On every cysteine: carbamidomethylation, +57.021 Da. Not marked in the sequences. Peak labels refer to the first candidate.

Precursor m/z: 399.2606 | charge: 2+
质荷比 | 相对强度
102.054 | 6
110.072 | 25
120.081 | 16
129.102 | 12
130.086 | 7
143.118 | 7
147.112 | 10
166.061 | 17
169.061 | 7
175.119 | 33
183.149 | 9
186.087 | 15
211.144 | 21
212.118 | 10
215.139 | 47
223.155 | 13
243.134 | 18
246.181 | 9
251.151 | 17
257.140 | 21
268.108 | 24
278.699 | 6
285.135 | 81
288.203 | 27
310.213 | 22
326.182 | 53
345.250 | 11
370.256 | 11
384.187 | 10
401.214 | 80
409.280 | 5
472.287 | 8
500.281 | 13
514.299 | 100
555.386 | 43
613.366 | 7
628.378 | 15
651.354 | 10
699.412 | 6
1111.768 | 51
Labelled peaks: y1 +K (147.112), y2 +V (246.181), y3 +V (345.250), y5 +PI (555.386), b2 +IE (243.134), y1-H2O (129.102), y1-NH3 (130.086), a2 (215.139), immonium E (102.054)
Candidate peptides:
1. IEPIVVK	95%
Chemical formula: C38H68N8O10 | Mass error: +1.0 ppm | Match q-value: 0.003 | Neutral mass: 796.507 Da | Order taken from the database: I1-E2, P3-I4

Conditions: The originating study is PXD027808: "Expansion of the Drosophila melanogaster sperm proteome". Sample: Drosophila melanogaster. Conditions of this sample: strain: w1118; material: sperm from seminal vesicles; time: 7 days old; medium: cornmeal medium. Proteolysis: trypsin. Instrument = Q Exactive.